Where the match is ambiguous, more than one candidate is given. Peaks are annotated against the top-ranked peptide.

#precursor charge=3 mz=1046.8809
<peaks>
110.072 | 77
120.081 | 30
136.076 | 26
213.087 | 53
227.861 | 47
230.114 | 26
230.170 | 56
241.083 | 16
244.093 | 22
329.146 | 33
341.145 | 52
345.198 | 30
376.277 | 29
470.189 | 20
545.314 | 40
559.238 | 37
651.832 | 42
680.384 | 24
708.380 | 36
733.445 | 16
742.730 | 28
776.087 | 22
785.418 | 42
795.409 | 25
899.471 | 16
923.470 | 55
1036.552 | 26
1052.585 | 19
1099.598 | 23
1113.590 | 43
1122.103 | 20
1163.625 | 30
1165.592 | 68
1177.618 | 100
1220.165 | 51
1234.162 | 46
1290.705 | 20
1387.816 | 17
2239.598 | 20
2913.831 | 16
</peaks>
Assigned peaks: 559.238 -> y(5), 345.198 -> b(1), 545.314 -> b(3), 708.380 -> b(4), 795.409 -> b(5), 923.470 -> b(6), 1036.552 -> b(7), 1165.592 -> b(8), 651.832 -> b(9)^2+, 1113.590 -> b(18)^2+, 1177.618 -> b(19)^2+, 1234.162 -> b(20)^2+, 1290.705 -> b(21)^2+, 329.146 -> y(3)-H2O, 680.384 -> a(4), 213.087 -> internal-PD, 244.093 -> internal-DQ, 341.145 -> internal-PDQ, 470.189 -> internal-PDQE, 110.072 -> Imm-H, 136.076 -> Imm-Y, 230.170 -> whole tag
Best candidate: (tmt)-DSLYSQIEHITGVRPTAQQLLPDQEA
Probability: 90%
Alternative assignments: none
Mods: a TMT 6/10/11-plex tag on the N-terminus; Chemical formula: C134[13C]4H221N36[15N]O46; Monoisotopic mass: 3137.6196 Da; Error: +0.4 ppm; Cleavages seen: 12 of 25; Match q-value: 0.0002; From protein: Cell division cycle 5, isoform A (Cdc5, Q9W0R0); Taxon: Drosophila melanogaster; Measured neutral mass: 3137.621 Da; Stretches of unproven order: S2-L3, I10-Q18, P22-A26

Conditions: Material from Drosophila melanogaster was analysed. The sample: extract: iPOND streptavidin pull-down of EdU-labelled nascent chromatin; multiplexed conditions: EdU pulse and thymidine chase replicates. Proteolysis: trypsin. Tandem mass spectra were obtained by HCD.